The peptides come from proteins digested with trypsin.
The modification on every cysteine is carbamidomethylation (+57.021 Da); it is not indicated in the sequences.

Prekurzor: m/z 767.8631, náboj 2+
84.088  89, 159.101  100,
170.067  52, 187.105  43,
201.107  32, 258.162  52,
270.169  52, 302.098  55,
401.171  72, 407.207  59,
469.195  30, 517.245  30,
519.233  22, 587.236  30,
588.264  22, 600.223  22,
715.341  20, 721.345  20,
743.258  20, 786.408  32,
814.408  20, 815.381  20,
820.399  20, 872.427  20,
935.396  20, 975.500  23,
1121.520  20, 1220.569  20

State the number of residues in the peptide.
12 amino acid residues.

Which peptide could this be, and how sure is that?
#1 KWVDADVWQMEK (confidence 0.99)

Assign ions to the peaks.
[(407.207, "y_3+ +MEK"), (721.345, "y_5+ +WQ"), (820.399, "y_6+ +V"), (935.396, "y_7+ +D"), (1121.520, "y_9+ +DA"), (1220.569, "y_10+ +V"), (715.341, "b_6+"), (814.408, "b_7+ +V"), (517.245, "y_4-H2O+"), (786.408, "a_7+"), (302.098, "internal-DAD"), (401.171, "internal-VDAD")]